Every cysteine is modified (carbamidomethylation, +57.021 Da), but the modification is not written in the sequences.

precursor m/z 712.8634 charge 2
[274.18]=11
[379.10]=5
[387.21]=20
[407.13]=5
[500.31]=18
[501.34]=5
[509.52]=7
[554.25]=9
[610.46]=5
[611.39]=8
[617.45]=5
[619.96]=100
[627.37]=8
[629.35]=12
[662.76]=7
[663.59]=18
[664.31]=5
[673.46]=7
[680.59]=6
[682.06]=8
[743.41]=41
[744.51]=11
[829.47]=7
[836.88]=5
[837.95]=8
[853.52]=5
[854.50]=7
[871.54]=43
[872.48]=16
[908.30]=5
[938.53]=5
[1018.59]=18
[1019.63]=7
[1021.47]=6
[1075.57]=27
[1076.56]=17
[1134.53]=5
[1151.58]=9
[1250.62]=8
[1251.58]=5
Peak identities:
mz,ion
274.18,y2
379.10,a4
387.21,y3
407.13,b4
500.31,y4
501.34,y4 isotope
554.25,b5
611.39,y5-H2O
619.96,y10++
629.35,y5
664.31,b6-H2O
743.41,y6
744.51,y6 isotope
853.52,y7-H2O
854.50,y7-NH3
871.54,y7
872.48,y7 isotope
908.30,b8-NH3
1018.59,y8
1019.63,y8 isotope
1021.47,b9-NH3
1075.57,y9
1076.56,y9 isotope
1134.53,b10-NH3
1151.58,b10
1250.62,b11
1251.58,b11 isotope
Top hit: GEYGFQNELIVR
Conf.: 99%
Mods: none | Calculated monoisotopic mass: 1423.7096 Da | Precursor neutral mass: 1423.712 Da | Residues whose order the peaks leave open: G1-E2

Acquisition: Proteins were proteolysed with trypsin. Measured on LTQ Orbitrap Velos (CID). Expect fragment mass errors of up to 0.5 m/z.